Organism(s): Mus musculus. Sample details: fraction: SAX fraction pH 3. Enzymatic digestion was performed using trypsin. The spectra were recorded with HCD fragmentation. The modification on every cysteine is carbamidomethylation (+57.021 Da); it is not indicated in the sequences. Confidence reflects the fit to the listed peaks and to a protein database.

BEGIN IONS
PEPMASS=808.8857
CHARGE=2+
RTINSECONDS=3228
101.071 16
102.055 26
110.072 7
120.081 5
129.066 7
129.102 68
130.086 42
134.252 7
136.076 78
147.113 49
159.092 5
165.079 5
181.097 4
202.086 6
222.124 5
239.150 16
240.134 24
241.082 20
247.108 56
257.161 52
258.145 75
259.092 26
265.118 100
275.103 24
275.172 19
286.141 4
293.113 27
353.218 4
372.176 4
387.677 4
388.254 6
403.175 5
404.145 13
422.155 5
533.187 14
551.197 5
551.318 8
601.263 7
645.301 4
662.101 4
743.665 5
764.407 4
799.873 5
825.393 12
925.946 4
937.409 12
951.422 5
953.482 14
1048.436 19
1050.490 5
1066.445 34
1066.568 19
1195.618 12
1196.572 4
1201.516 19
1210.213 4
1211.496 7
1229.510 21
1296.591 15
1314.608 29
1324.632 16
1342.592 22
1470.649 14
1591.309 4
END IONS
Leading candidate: EYEEIMRDYIQK (secure, 99%)
Modifications: none; Calculated mass: 1615.7552 Da; Mass error: +1.0 ppm; Explained intensity: 75%; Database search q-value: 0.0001; From protein: Nucleolar transcription factor 1 (Ubtf, P25976); Location: 255-266
Interpreted peaks: [(265.118, "a2"), (136.076, "imm Y"), (258.145, "y2-NH3"), (129.102, "y1-H2O"), (257.161, "y2-H2O"), (147.113, "y1"), (130.086, "y1-NH3"), (1066.445, "b8"), (293.113, "b2"), (102.055, "a1"), (259.092, "int. EE"), (275.103, "b2-H2O"), (1342.592, "b10"), (1229.510, "b9"), (241.082, "int. EE-H2O"), (1201.516, "a9"), (275.172, "y2"), (1048.436, "b8-H2O"), (1066.568, "y8"), (101.071, "imm Q"), (953.482, "y7"), (533.187, "b4-H2O"), (1470.649, "b11"), (404.145, "b3-H2O"), (1195.618, "y9"), (551.318, "y4"), (1211.496, "b9-H2O"), (388.254, "y3"), (951.422, "b7"), (403.175, "int. MRD"), (422.155, "b3"), (799.873, "precursor-H2O++"), (551.197, "b4"), (372.176, "int. EEI")]